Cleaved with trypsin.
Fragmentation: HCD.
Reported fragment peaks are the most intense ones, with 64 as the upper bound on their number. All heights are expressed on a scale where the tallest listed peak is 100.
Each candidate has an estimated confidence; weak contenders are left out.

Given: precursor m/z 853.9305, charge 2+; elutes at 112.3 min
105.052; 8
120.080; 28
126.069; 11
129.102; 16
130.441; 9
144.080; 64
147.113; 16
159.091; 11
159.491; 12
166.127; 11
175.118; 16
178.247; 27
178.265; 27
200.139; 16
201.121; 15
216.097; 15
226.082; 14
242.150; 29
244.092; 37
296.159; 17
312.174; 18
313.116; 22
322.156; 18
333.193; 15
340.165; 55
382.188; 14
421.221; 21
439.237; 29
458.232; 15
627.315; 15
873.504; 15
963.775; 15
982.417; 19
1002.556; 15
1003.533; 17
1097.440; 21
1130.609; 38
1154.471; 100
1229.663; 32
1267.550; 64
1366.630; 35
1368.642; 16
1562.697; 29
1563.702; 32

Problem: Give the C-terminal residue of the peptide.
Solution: That is lysine (K).

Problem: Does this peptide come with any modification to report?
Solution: No reportable modification.

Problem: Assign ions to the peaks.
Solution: 147.113 = y1 +K | 333.193 = y2 +W | 873.504 = y6 | 1002.556 = y7 +E | 1130.609 = y8 +Q | 1229.663 = y9 +V | 244.092 = b2 +NE | 129.102 = y1-H2O | 226.082 = b2-H2O | 313.116 = b3-H2O | 216.097 = a2 | 120.080 = imm F | 159.091 = imm W

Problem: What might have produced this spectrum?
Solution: NESFVQEWIQLWK
Reliability: 99%

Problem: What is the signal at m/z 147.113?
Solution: The identity of the m/z 147.113 peak is y1: the last residue (K), charge 1+.

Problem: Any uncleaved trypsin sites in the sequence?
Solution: None.

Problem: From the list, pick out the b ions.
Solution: b2.